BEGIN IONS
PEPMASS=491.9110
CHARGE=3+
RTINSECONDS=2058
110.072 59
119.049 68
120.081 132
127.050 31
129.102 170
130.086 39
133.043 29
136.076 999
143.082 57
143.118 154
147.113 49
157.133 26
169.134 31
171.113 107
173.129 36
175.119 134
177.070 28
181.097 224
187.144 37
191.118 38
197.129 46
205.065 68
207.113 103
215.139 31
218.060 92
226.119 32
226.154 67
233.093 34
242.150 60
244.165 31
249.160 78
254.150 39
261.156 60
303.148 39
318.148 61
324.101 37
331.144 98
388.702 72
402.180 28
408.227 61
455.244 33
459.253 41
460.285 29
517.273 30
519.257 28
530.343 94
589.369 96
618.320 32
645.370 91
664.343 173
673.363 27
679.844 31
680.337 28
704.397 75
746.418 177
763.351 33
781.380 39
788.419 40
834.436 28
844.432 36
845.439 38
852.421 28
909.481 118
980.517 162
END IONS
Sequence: YC(+57.02)GIAYTDQVRK
ID confidence: 99%
PTMs: carbamidomethylation on C2
Molecular formula: C64H100N18O20S
Mass error: +2.0 ppm
Bonds covered: 7 of 11
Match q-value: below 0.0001
Neutral mass: 1472.711 Da
Residues whose order the peaks leave open: Y1-C2, G3-I4, Q9-R11
Ions assigned: 129.102 y1-H2O | 130.086 y1-NH3 | 133.043 immonium C(cam) | 136.076 immonium Y | 147.113 y1 | 242.150 int GIA | 324.101 b2 | 331.144 int C(+57.02)GI | 402.180 int C(+57.02)GIA | 455.244 y7++ | 530.343 y4 | 645.370 y5 | 746.418 y6 | 909.481 y7 | 980.517 y8

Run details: Sampled organism(s): Dreissena polymorpha. Proteolysis was carried out with trypsin. Instrument = Q Exactive.